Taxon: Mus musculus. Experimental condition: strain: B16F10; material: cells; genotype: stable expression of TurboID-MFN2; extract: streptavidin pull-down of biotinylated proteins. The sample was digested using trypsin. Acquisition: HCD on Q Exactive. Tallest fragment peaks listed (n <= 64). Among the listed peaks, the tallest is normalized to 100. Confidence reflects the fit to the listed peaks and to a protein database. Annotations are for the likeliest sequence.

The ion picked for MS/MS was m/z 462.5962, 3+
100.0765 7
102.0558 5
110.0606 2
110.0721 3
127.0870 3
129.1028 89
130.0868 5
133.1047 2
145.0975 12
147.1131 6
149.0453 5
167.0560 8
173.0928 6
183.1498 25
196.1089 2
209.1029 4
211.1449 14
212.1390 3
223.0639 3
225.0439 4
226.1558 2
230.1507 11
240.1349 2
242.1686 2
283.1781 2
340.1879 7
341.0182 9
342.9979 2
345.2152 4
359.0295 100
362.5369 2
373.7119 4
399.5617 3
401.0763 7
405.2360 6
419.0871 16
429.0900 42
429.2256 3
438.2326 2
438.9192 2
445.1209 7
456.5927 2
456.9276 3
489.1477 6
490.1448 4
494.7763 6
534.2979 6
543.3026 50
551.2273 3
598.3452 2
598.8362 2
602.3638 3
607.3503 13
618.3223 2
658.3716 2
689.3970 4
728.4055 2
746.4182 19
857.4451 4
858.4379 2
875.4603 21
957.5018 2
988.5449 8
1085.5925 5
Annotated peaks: 102.0558 [imm E] | 129.1028 [y1-H2O] | 130.0868 [y1-NH3] | 145.0975 [a2] | 147.1131 [y1] | 173.0928 [b2] | 230.1507 [y2-H2O] | 283.1781 [b3-H2O] | 340.1879 [int PLE] | 345.2152 [y3] | 362.5369 [y10+++] | 373.7119 [y7++] | 405.2360 [y11+++] | 429.2256 [y8-H2O++] | 438.2326 [y8++] | 438.9192 [y12+++] | 456.5927 [precursor-H2O+++] | 456.9276 [precursor-H2O+++ isotope] | 494.7763 [y9++] | 534.2979 [y10-H2O++] | 543.3026 [y10++] | 598.3452 [y11-H2O++] | 598.8362 [y11-NH3++] | 602.3638 [y5] | 607.3503 [y11++] | 689.3970 [y6] | 728.4055 [y7-H2O] | 746.4182 [y7] | 857.4451 [y8-H2O] | 858.4379 [y8-NH3] | 875.4603 [y8] | 988.5449 [y9] | 1085.5925 [y10]
Putative peptide: ATKPLEGSTRPTK, 99%
Mods: none
Formula: C59H104N18O20
Calculated monoisotopic mass: 1384.7674 Da
Error: -0.5 ppm
Matched intensity: 52%
Cleavages seen: 10 of 12
Protein match: Adipocyte enhancer-binding protein 1 (Aebp1, Q640N1)
Protein positions: 103-115
Organism: Mus musculus
Measured neutral mass: 1384.767 Da
Order taken from the database: T9-R10, P11-T12